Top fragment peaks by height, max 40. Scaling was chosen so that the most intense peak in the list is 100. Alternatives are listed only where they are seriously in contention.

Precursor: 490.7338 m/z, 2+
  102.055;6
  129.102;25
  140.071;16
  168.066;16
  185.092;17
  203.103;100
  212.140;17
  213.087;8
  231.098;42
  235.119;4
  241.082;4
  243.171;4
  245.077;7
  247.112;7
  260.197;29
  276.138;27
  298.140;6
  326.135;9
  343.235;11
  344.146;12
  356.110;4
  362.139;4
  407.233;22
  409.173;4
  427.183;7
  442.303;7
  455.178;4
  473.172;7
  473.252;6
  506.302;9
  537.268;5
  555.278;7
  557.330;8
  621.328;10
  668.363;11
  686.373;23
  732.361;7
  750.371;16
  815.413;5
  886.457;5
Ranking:
- TEEDVM(+15.99)KL: high
Modified residues: oxidation on M6; Chemical formula: C40H69N9O17S; Precursor mass error: -0.2 ppm; Backbone bonds with an ion: 5 of 7; Protein: Small ribosomal subunit protein uS2 (rps-0, P46769); Residues: 11-18; Organism: Caenorhabditis elegans; Neutral mass: 979.453 Da
Peak identities: 260.197: y2, 407.233: y3, 506.302: y4, 621.328: y5, 750.371: y6, 231.098: b2, 243.171: y2-NH3, 343.235: y3-CH4SO, 442.303: y4-CH4SO, 557.330: y5-CH4SO, 686.373: y6-CH4SO, 732.361: y6-H2O, 815.413: y7-CH4SO, 213.087: b2-H2O, 203.103: a2, 245.077: int ED, 247.112: int VM(+15.99), 276.138: int M(+15.99)K, 326.135: int EDV-H2O, 344.146: int EDV, 362.139: int DVM(+15.99), 102.055: Imm-E

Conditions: Source organism: Caenorhabditis elegans. Conditions of this sample: strain: syp-4::ha(ie29); gfp::cosa-1(meIs8); genotype: HA-tagged SYP-4, GFP-tagged COSA-1; material: meiotic nuclei from germline; time: young adult (48 hours after L1); medium: peptone-enriched nematode growth medium with E. coli OP50; treatment: bait: anti-HA antibody (SYP-4::HA); extract: anti-HA immunoprecipitation, in-gel digestion. Enzyme used for proteolysis: chymotrypsin.